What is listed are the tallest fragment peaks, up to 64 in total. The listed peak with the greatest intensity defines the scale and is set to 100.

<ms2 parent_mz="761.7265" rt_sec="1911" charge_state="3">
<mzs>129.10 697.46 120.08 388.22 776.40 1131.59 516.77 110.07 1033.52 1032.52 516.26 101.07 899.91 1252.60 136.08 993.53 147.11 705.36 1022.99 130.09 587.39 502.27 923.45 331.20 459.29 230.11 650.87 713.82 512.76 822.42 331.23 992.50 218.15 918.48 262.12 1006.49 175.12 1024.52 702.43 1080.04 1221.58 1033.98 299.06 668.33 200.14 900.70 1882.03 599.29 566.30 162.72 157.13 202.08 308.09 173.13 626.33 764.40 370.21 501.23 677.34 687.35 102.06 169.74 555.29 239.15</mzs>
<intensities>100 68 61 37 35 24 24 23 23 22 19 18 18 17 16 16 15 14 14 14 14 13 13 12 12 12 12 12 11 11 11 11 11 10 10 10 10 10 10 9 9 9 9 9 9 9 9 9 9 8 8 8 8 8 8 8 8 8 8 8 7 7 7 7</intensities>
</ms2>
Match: KTC(+71.04)TTVAFTQVNSEDKGALAK, probability 70%; else something unlisted, probability 30%
Precursor neutral mass: 2282.158 Da
Explained peaks:
ion	m/z
immonium Q	101.07
immonium E	102.06
immonium F	120.08
y1-H2O	129.10
y1-NH3	130.09
y1	147.11
y2-H2O	200.14
y2	218.15
y3	331.23
y5	459.29
b9 2+	512.76
y10 2+	516.77
y11 2+	566.30
y6	587.39
b11 2+	626.33
b6-H2O	687.35
b6	705.36
b7	776.40
y9	918.48
b8	923.45
b9-H2O	1006.49
b9	1024.52
y10	1032.52
b19 2+	1033.52
y11	1131.59

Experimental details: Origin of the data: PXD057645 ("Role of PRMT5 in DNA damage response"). The sample under study is from Homo sapiens. Protein cleavage by trypsin. Fragmentation by HCD; spectra measured on Orbitrap Exploris 240.